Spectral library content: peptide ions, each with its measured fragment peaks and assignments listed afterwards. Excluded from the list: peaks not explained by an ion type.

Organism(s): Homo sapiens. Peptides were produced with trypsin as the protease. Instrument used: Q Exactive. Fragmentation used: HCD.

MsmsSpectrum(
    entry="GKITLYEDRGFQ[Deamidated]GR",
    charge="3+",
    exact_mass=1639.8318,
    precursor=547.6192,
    mzs=np.array([129.112,136.076,141.102,158.092,159.076,168.113,169.098,175.119,186.124,187.071,187.144,197.128,215.139,217.082,232.141,245.077,271.212,281.197,299.208,361.190,378.205,418.705,483.226,528.608,564.758,621.300,662.822,671.823,704.349,719.362,719.857,728.365,819.373,948.420,1111.490]),
    intensities=np.array([1,8,7,3,3,2,8,12,45,2,13,4,9,3,25,3,3,14,12,25,1,16,3,1,23,24,4,100,3,6,7,77,3,5,10]),
    ion=["imm(R)","imm(Y)","b3-H2O++","y1-NH3","int Q[Deamidated]G-CO","b2-H2O","b2-NH3","y1","b2","int Q[Deamidated]G","int IT-CO","int IT-H2O","int IT","int ED-CO","y2","int ED","a3","b3-H2O","b3","y6++","int TLY","y7++","y8++","y13+++","y9++","y10++","y11-H2O++","y11++","y6-NH3","y12-H2O++","y12-NH3++","y12++","y7-NH3","y8-NH3","y9-NH3"]
)
Reliability: high, 90%

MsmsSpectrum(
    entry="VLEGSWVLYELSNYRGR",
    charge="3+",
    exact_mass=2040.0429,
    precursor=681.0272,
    mzs=np.array([136.076,159.092,173.129,175.119,185.165,187.071,201.123,213.160,215.139,232.141,243.134,249.160,258.161,274.118,277.155,286.154,300.154,313.129,331.141,342.203,430.208,433.237,460.181,497.758,534.279,551.306,579.289,627.319,635.831,648.321,654.325,665.348,672.341,676.364,685.365,735.356,752.379,778.406,821.921,841.430,841.930,848.441,850.432,865.470,905.949,914.953,962.490,971.495,977.481,994.509,1140.546,1157.569,1253.633,1270.661,1352.698,1369.730]),
    intensities=np.array([4,11,2,4,68,2,1,28,6,4,6,1,2,2,1,2,2,3,3,2,3,4,2,2,1,2,9,2,18,2,2,1,2,1,18,4,2,15,10,3,4,4,58,4,16,100,1,22,6,3,7,4,7,4,2,1]),
    ion=["imm(Y)","imm(W)","int LS-CO","y1","a2","int EG","int LS","b2","int LE-CO","y2","int LE","int LY-CO","int WV-CO","int SW","int LY","int WV","int LEG","int GSW-H2O","int GSW","b3","int GSWV","y7++","int EGSW","y8++","y4-NH3","y4","y9++","y10-NH3++","y10++","y5-NH3","b6-H2O","y5","b6","y11-H2O++","y11++","y6-NH3","y6","y12++","y13++","y14-H2O++","y14-H2O++ 13C","y7-NH3","y14++","y7","y15-H2O++","y15++","y16-H2O++","y16++","y8-NH3","y8","y9-NH3","y9","y10-NH3","y10","y11-NH3","y11"]
)
Reliability: very high, 99%